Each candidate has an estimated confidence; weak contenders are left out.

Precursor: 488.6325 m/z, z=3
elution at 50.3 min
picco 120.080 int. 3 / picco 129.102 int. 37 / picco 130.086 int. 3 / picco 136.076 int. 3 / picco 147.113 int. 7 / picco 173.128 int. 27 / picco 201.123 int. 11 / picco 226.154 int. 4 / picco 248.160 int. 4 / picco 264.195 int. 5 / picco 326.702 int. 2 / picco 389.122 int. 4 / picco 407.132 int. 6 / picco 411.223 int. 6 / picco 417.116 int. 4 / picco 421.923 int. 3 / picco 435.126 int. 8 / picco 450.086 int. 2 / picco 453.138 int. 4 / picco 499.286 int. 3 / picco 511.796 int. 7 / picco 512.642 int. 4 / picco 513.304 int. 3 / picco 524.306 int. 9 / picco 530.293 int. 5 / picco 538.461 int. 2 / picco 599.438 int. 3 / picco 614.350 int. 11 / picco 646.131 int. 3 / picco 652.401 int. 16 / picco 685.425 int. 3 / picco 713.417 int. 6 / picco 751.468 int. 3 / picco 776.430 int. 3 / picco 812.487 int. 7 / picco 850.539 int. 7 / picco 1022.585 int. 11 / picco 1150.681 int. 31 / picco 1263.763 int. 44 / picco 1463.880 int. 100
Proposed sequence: SLLKGDVVKIYTK
P(correct): 99%
PTMs: none
Elemental formula: C68H118N16O19
Monoisotopic mass: 1462.8759 Da
Share of listed intensity explained: 85%
Bonds covered: 10 of 12
Protein: Guanine nucleotide exchange factor VAV3 (VAV3, Q9UKW4)
Position in protein: 808-820
Organism: Homo sapiens
Precursor neutral mass: 1462.876 Da
Fragment assignments: {"y1-H2O": 129.102, "y1-NH3": 130.086, "immonium Y": 136.076, "y1": 147.113, "a2": 173.128, "b2": 201.123, "y2": 248.160, "y5(2+)": 326.702, "y3": 411.223, "y11(3+)": 421.923, "y9(2+)": 511.796, "y4": 524.306, "b6": 614.350, "y5": 652.401, "a7": 685.425, "b7": 713.417, "y6": 751.468, "b8": 812.487, "y7": 850.539, "y9": 1022.585, "y10": 1150.681, "y11": 1263.763, "precursor": 1463.880}

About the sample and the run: In terms of species, the sample is from Homo sapiens. Immunopeptidomics of the Jurkat T-cell leukemia line, in which HLA class I peptides were isolated after cell lysis with different detergents at concentrations above or below their critical micelle concentration. The data serve to test a computational pipeline that refines peptide-spectrum assignment using the HLA allele binding specificities of the cell line. Which protease was used? None; the peptides were measured undigested. Acquired on Orbitrap Fusion Lumos.